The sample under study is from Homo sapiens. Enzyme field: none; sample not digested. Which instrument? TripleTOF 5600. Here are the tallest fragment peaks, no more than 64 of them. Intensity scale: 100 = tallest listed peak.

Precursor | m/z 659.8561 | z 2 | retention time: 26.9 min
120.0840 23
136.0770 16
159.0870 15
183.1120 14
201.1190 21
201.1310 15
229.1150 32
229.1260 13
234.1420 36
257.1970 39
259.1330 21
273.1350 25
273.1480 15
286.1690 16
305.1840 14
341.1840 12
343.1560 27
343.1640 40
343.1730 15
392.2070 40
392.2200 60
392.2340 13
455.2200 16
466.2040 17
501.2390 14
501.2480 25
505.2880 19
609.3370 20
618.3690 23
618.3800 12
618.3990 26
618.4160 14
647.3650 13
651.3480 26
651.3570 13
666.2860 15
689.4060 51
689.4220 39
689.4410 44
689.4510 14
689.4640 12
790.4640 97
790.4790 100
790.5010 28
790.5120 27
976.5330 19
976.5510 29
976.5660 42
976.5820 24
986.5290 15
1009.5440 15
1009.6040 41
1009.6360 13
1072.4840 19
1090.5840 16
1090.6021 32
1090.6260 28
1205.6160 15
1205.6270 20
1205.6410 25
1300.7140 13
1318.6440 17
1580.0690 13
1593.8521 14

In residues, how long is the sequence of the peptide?
12 residues in total.

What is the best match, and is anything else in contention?
1. LDNWTALISASK [99%]

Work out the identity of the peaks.
790.4640 = y8, 392.2200 = y4, 343.1640 = b3, 689.4220 = y7, 234.1420 = y2, 229.1150 = b2, 976.5510 = y9, 651.3480 = precursor-NH3^2, 201.1190 = a2, 505.2880 = y5, 1090.5840 = y10, 1205.6160 = y11, 305.1840 = y3, 618.3800 = y6

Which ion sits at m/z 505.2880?
m/z 505.2880 is identified as y5, representing the last 5 residues (ISASK), charge 1+.

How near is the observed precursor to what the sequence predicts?
The error is +3.6 ppm relative to the theoretical m/z of 659.8537.

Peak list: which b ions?
b2 and b3.

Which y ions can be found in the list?
y2, y3, y4, y5, y6, y7, y8, y9, y10 and y11.